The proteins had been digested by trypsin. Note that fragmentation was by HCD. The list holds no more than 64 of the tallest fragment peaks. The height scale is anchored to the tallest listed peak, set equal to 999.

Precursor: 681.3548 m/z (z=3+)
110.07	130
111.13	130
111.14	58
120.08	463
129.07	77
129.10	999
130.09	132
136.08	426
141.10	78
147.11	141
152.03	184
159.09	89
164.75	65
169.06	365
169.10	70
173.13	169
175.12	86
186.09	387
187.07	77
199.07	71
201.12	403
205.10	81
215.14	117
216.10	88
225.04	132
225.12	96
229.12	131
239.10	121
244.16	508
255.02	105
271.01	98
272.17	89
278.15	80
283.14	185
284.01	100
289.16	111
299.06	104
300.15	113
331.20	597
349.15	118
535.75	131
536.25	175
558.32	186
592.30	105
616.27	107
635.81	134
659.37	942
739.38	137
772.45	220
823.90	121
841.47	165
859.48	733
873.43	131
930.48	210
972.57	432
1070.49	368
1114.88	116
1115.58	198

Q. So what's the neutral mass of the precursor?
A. Taking the proton mass 1.00728 off the m/z and then multiplying by 3 gives 2041.043 Da.

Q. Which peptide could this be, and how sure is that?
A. KISGHSEMAELSLTNISPK - 99%

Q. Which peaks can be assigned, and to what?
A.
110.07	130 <imm H>
111.13	130 <none>
111.14	58 <none>
120.08	463 <none>
129.07	77 <none>
129.10	999 <y(1)-H2O>
130.09	132 <y(1)-NH3>
136.08	426 <none>
141.10	78 <none>
147.11	141 <y(1)>
152.03	184 <none>
159.09	89 <none>
164.75	65 <none>
169.06	365 <none>
169.10	70 <none>
173.13	169 <int IS-CO>
175.12	86 <none>
186.09	387 <none>
187.07	77 <none>
199.07	71 <none>
201.12	403 <int IS>
205.10	81 <none>
215.14	117 <int LT>
216.10	88 <int TN>
225.04	132 <none>
225.12	96 <none>
229.12	131 <none>
239.10	121 <none>
244.16	508 <y(2)>
255.02	105 <none>
271.01	98 <none>
272.17	89 <none>
278.15	80 <none>
283.14	185 <none>
284.01	100 <none>
289.16	111 <none>
299.06	104 <none>
300.15	113 <none>
331.20	597 <y(3)>
349.15	118 <none>
535.75	131 <b(10)^2+>
536.25	175 <b(10)^2+ M+1>
558.32	186 <y(5)>
592.30	105 <b(11)^2+>
616.27	107 <none>
635.81	134 <b(12)^2+>
659.37	942 <y(6)>
739.38	137 <b(7)>
772.45	220 <y(7)>
823.90	121 <none>
841.47	165 <y(8)-H2O>
859.48	733 <y(8)>
873.43	131 <none>
930.48	210 <none>
972.57	432 <y(9)>
1070.49	368 <b(10)>
1114.88	116 <none>
1115.58	198 <none>

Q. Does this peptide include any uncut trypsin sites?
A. missed=1; after K1.

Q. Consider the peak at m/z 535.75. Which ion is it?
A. At m/z 535.75: b(10)^2+, corresponding to the first 10 residues (KISGHSEMAE), charge 2+.